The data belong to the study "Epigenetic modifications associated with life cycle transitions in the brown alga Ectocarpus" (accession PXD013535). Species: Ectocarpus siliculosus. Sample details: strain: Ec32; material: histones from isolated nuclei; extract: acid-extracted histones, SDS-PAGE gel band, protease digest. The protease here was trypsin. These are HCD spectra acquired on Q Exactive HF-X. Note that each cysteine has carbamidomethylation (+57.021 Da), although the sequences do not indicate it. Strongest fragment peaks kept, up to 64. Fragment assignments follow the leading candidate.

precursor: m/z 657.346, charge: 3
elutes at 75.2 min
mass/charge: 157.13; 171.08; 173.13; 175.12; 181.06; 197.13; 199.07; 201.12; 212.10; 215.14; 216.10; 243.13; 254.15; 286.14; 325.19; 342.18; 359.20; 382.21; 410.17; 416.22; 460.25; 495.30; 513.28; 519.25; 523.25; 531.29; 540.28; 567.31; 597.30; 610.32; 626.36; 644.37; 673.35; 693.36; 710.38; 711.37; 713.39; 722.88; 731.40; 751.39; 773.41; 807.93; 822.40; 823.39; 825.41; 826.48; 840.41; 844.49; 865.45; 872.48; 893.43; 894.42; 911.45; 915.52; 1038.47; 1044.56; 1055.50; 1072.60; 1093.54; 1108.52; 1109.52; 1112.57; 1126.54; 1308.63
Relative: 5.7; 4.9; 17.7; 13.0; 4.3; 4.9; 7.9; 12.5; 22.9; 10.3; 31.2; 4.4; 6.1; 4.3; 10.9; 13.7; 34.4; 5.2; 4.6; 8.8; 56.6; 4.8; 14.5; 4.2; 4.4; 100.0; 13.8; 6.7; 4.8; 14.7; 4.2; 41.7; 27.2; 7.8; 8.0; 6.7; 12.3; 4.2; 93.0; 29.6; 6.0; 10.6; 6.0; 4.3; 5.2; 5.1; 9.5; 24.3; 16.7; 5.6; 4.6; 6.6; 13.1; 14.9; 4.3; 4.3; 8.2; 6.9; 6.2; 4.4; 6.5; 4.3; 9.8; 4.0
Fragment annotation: 175.12 y1 +R, 359.20 y3 +PS, 460.25 y4 +T, 531.29 y5 +A, 644.37 y6 +L, 731.40 y7 +S, 844.49 y8 +L, 915.52 y9 +A, 1044.56 y10 +E, 216.10 b2 +TN, 540.28 b5 +PNL, 597.30 b6 +G, 710.38 b7 +L, 825.41 b8 +D, 1055.50 b10 +TE, 1126.54 b11 +A, 342.18 y3-NH3, 513.28 y5-H2O, 626.36 y6-H2O, 713.39 y7-H2O, 826.48 y8-H2O, 199.07 b2-NH3, 410.17 b4-NH3, 523.25 b5-NH3, 693.36 b7-NH3, 1038.47 b10-NH3, 1108.52 b11-H2O, 1109.52 b11-NH3, 1308.63 b13-H2O, 173.13 internal LS-CO, 201.12 internal LS, 212.10 internal NP, 286.14 internal GLD, 325.19 internal PNL, 382.21 internal PNLG, 610.32 internal PNLGLD
Match: TNPNLGLDTEALSLATPSR
Assignment confidence: 99%
Elemental formula: C83H140N24O31
Monoisotopic mass: 1969.0116 Da
Share of listed intensity explained: 73%
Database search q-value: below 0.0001
From protein: Photosystem II extrinsic protein V (psbV, D1J771)
Residues: 72-90
Taxon: Ectocarpus siliculosus